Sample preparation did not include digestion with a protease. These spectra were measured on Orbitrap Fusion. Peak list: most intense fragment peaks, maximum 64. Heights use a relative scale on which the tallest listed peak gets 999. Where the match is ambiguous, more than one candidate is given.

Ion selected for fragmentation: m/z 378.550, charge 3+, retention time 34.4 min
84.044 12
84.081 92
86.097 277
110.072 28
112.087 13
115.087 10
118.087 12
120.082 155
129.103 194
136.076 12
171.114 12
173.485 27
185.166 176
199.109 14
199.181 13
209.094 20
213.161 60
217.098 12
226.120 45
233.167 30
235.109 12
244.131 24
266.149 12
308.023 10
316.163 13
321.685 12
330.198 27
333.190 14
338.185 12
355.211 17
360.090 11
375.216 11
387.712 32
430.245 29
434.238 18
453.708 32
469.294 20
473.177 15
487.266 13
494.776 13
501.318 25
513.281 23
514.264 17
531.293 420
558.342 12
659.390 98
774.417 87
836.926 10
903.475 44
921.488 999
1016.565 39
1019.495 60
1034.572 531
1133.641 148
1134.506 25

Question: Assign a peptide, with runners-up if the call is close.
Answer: VLFDKPTRGT
Confidence: high
Alternative assignments: nothing close

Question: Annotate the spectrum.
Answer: 921.49 (y8) | 1034.57 (y9) | 531.29 (y5) | 86.10 (imm(L/I)) | 185.17 (a2) | 120.08 (imm(F)) | 1133.64 (prec) | 659.39 (y6) | 84.08 (imm(K-NH3)) | 774.42 (y7) | 213.16 (b2) | 903.48 (y8-H2O) | 1016.57 (y9-H2O) | 387.71 (y7^2) | 330.20 (y6^2) | 244.13 (int(DK)) | 513.28 (y5-H2O) | 434.24 (y4) | 355.21 (int(PTR)) | 514.26 (y5-NH3) | 199.11 (int(PT)) | 333.19 (y3) | 316.16 (y3-NH3) | 112.09 (imm(R-NH3)) | 266.15 (y5^2) | 171.11 (int(PT-CO)) | 321.69 (y6-NH3^2)